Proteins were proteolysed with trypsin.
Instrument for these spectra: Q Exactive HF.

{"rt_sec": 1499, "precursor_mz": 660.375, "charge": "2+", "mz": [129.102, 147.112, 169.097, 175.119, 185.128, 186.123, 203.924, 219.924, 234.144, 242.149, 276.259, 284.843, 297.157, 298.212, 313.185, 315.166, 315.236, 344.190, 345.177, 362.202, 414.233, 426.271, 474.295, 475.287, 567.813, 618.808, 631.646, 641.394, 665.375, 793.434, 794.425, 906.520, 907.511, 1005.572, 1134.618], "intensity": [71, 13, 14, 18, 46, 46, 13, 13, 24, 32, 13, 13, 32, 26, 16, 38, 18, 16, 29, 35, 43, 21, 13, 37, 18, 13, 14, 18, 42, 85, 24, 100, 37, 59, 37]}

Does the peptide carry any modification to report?
Negative.

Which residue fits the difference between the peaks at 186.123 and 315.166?
The residue matching the gap of 129.043 is glutamate (E), residue mass 129.043.

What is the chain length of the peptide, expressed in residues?
11 amino acid residues.

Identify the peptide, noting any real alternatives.
GKEVIQTFNKR 99%

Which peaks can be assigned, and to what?
169.097 b2-NH3 | 175.119 y1 | 186.123 b2 | 242.149 internal IQ | 297.157 b3-H2O | 315.166 b3 | 414.233 b4 | 567.813 y9++ | 665.375 y5 | 793.434 y6 | 906.520 y7 | 1005.572 y8 | 1134.618 y9

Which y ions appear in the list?
y1, y5, y6, y7, y8 and y9.

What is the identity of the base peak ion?
The annotation at m/z 906.520 is y7, which stands for the last 7 residues (IQTFNKR), charge 1+.

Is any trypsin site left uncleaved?
The missed-cleavage count is 2, with no cut after K2 and K10.